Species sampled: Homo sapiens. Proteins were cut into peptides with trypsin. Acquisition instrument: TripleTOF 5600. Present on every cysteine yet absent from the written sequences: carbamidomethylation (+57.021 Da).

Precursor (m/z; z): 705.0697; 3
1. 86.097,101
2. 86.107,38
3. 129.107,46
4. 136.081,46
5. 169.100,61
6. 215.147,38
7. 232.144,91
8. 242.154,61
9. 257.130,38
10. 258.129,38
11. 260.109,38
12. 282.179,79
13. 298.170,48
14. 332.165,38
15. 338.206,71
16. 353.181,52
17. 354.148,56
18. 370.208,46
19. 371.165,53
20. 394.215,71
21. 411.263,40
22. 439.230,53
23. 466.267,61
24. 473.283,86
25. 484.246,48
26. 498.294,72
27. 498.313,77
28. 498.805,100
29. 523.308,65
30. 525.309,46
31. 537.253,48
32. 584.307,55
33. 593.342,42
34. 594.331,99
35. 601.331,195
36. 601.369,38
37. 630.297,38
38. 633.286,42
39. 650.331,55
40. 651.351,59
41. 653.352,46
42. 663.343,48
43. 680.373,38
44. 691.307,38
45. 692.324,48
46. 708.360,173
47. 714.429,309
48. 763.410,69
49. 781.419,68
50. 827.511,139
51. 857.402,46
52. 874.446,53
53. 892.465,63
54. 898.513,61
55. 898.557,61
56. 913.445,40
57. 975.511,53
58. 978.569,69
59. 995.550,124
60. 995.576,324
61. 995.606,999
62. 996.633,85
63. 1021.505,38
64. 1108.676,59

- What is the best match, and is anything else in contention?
  1. (pyro)-QIIQQNPSLLPALLQQIGR	firm

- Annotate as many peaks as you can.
  * 232.144 = y2
* 473.283 = y4
* 601.331 = y5
* 714.429 = y6
* 827.511 = y7
* 898.557 = y8
* 995.606 = y9
* 498.313 = y9(2+)
* 1108.676 = y10
* 338.206 = b3
* 466.267 = b4
* 594.331 = b5
* 708.360 = b6
* 892.465 = b8
* 584.307 = y5-17
* 978.569 = y9-17
* 874.446 = b8-18
* 680.373 = a6
* 370.208 = int IQQ
* 411.263 = int PSLL
* 86.097 = Imm-L/I

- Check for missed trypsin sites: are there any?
  No, none.

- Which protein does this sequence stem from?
  UV excision repair protein RAD23 homolog B (RAD23B, P54727), residues 290 to 308.

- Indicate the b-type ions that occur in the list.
  b3, b4, b5, b6 and b8.

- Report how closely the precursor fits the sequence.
  The deviation from the calculated m/z of 705.0758 is -8.6 ppm.